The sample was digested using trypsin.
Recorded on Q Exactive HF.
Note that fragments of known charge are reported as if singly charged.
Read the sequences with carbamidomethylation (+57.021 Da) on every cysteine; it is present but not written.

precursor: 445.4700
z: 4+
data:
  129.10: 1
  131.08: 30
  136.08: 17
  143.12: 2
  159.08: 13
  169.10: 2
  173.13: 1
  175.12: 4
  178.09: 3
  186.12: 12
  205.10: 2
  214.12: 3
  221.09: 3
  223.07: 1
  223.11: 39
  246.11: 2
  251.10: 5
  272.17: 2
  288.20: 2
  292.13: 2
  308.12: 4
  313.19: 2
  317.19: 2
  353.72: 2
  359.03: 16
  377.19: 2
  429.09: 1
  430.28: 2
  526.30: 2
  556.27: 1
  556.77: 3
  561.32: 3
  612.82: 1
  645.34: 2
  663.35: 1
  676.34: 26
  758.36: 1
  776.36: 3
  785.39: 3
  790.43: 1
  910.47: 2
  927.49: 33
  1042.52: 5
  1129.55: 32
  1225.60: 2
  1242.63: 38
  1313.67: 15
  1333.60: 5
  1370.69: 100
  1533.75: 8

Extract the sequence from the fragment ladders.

Taking the precursor at m/z 445.4700 with its charge of 4+, we get a neutral mass of 1777.851 Da.

y series from the C-terminal end, starting value H2O + H+ (19.018):
y1 175.12: +156.10 = R
y2 272.17: +97.05 = P
y? 790.43: +518.26 = unidentified residues
y? 927.49: +137.06 = H
y? 1042.52: +115.03 = D
y? 1129.55: +87.03 = S
y? 1242.63: +113.08 = L/I
y? 1313.67: +71.04 = A
y? 1370.69: +57.02 = G
y? 1533.75: +163.06 = Y
Whole peptide (MH+) minus the last y ion: 245.11 = unidentified residues

b ions, from the N-terminus, starting at a proton (1.007):
b2 159.08: +158.07 = a gap consistent with A + S, or G + T
b3 246.11: +87.03 = S

The steps fix {158.07}SYGALSDH{518.26}PR, where a mass stands for residues that they leave open. L is written for L/I.

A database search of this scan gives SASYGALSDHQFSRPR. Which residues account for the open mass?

SA weighs 158.069, for the gap of 158.07.
QFSR weighs 518.260, for the gap of 518.26.
Its calculated mass is 1777.850 Da, and the precursor gives 1777.851.

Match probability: 99%
Fragment matches: 131.08 = a2 | 136.08 = imm Y | 159.08 = b2 | 175.12 = y1 | 221.09 = internal-YG | 223.11 = internal-SY-CO | 246.11 = b3 | 251.10 = internal-SY | 272.17 = y2 | 292.13 = internal-YGA | 308.12 = internal-SYG | 377.19 = y9(3+) | 556.27 = y9-H2O(2+) | 556.77 = y9-NH3(2+) | 612.82 = y10-H2O(2+) | 645.34 = y5-NH3 | 790.43 = y6 | 910.47 = y7-NH3 | 927.49 = y7 | 1042.52 = y8 | 1129.55 = y9 | 1225.60 = y10-NH3 | 1242.63 = y10 | 1313.67 = y11 | 1370.69 = y12 | 1533.75 = y13